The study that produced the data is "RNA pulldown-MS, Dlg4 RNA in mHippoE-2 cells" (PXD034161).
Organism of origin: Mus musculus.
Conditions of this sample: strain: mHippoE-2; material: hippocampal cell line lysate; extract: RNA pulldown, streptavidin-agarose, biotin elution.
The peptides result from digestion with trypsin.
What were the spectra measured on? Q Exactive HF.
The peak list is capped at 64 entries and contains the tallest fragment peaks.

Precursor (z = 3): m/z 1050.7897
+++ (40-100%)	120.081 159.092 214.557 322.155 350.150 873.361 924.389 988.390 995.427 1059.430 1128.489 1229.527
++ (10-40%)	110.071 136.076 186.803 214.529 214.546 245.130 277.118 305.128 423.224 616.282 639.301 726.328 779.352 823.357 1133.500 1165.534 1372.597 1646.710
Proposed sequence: WYYPFHYAPFASDFEGIADM(+15.99)SSEFEK, strong, 90%
PTMs: oxidation on M20
Molecular formula: C150H192N30O44S
Calculated monoisotopic mass: 3149.3429 Da
Share of listed intensity explained: 85%
Backbone bonds with an ion: 11 of 25
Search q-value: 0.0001
Neutral mass: 3149.347 Da
Residues the ladder does not order: W1-Y2, Y3-A8, P9-F10, A11-D13, F14-E15, G16-I17, S22-E23, F24-K26
Labelled peaks:
110.071  Imm-H
120.081  Imm-F
136.076  Imm-Y
159.092  Imm-W
245.130  int PF
277.118  int FE
322.155  a2
350.150  b2
423.224  y3
616.282  int PFHYA
639.301  y5
726.328  y6
823.357  b13^2
873.361  y7
924.389  y8-64
988.390  y8
995.427  y9-64
1059.430  y9
1128.489  b8
1165.534  y11-64
1229.527  y11
1372.597  b10